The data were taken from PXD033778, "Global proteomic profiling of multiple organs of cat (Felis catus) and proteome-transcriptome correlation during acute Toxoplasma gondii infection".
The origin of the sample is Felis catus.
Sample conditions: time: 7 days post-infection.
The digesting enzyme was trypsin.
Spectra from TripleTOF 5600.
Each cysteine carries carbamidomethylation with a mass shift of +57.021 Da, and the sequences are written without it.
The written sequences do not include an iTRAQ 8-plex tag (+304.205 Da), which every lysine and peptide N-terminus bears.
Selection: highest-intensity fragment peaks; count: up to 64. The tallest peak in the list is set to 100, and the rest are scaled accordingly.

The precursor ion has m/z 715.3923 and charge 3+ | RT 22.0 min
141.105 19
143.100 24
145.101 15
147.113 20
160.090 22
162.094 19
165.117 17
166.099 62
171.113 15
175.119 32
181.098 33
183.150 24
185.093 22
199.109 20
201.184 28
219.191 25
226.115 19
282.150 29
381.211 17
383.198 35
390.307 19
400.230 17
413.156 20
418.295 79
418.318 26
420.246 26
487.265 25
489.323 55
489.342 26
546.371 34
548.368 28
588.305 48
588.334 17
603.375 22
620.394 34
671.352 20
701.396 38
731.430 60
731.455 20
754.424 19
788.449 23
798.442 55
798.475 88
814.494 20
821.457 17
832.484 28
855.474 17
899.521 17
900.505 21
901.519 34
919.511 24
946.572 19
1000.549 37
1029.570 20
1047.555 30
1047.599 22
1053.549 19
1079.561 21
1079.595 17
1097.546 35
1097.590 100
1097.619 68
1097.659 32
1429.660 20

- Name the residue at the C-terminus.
  That is arginine (R).

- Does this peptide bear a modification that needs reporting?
  No, none to report.

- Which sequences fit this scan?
  1. LAGGQTSQPTTPLTSPQR	99%

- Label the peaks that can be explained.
  175.12: y1, 400.23: y3, 487.27: y4, 588.31: y5, 701.40: y6, 798.44: y7, 1000.55: y9, 1097.59: y10, 418.30: b1, 489.34: b2, 603.38: b4, 731.43: b5, 832.48: b6, 919.51: b7, 1047.56: b8, 383.20: y3-NH3, 1079.60: y10-H2O, 901.52: b7-H2O, 1029.57: b8-H2O, 390.31: a1

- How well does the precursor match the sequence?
  The calculated m/z comes out at 715.3919, for an error of +0.5 ppm.

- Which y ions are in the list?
  y1, y3, y4, y5, y6, y7, y9 and y10.

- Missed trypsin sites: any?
  Zero missed sites.

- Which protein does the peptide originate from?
  Ubiquitin conjugation factor E4 (UBE4B, A0ABI8A9F8), residues 17 to 34.